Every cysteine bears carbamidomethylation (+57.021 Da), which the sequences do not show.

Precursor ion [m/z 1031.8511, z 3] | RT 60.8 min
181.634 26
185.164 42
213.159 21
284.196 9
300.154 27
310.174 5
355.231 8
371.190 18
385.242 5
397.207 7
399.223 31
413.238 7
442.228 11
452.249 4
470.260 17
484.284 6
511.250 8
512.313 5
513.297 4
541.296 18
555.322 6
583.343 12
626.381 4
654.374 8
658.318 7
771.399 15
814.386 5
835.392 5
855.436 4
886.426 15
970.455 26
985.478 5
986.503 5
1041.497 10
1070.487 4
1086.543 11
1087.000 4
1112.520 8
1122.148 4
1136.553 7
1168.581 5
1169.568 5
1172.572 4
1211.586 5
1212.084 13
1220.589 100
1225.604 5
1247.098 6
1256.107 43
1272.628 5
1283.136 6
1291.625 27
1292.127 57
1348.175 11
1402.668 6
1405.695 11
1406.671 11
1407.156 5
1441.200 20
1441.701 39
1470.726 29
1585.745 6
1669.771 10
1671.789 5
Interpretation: VIADLAAPATSINRDDPTWTVDLFNSYK
Chance of being right: 99%
Formula: C139H213N35O45
Precursor error: -4.5 ppm
Protein match: 1,3-beta-glucanosyltransferase GAS1 (GAS1, P22146)
Protein positions: 114-141
Fragment matches:
185.164 a2
213.159 b2
284.196 b3
300.154 internal IAD
310.174 y2
371.190 internal ADLA
397.207 y3
399.223 b4
413.238 internal IADL
470.260 internal PATSI
511.250 y4
512.313 b5
583.343 b6
626.381 a7
654.374 b7
658.318 y5
771.399 y6
886.426 y7
1086.543 y9
1136.553 y19++
1211.586 y21-H2O++
1212.084 y21-NH3++
1220.589 y21++
1247.098 y22-H2O++
1256.107 y22++
1272.628 y10
1283.136 b24-H2O++
1291.625 y23++
1292.127 y23++ iso1
1348.175 y24++
1405.695 y25++
1441.200 y26++
1441.701 y26++ iso1
1470.726 y12
1585.745 y13

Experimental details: Material from Saccharomyces cerevisiae was analysed. Vacuole isolation from stationary-phase cells; digestion with the Preomics iST kit; label-free DDA on an Orbitrap Eclipse with FAIMS (-45/-65 V); Proteome Discoverer search against UniProt yeast, 1% FDR. The sample: strain: BY4741; material: isolated vacuoles; genotype: wild type; time: stationary phase. Protein cleavage by trypsin. The mass spectrometer used was Orbitrap Eclipse, with HCD as the fragmentation method.